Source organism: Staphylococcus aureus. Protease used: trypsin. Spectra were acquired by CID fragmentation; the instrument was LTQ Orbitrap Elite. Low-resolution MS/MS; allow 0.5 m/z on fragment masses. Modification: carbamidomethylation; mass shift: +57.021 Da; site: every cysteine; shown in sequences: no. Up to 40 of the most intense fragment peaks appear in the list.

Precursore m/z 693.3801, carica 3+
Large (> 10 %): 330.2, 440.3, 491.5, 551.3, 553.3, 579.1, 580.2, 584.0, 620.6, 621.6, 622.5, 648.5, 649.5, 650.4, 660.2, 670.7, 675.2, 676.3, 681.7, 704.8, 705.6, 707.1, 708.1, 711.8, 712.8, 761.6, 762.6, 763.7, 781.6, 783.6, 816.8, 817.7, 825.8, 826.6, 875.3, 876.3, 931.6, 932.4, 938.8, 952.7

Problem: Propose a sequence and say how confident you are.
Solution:
* DTPDKIIKNSLHGLIEER, very high, 99%

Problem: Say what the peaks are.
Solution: y5++ at 330.2; y16+++ at 621.6; y11++ at 648.5; y12++ at 704.8; y13++ at 761.6; b7 at 783.6; y14++ at 825.8; y16++ at 931.6; b17++ at 952.7

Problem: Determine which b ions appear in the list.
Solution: b7 and b17.

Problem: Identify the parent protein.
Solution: NAD(FAD)-utilizing dehydrogenase (SAMEA70146418_02309, A0A811I6Q7), residues 291 to 308; it is shared, with other genes numbering 22.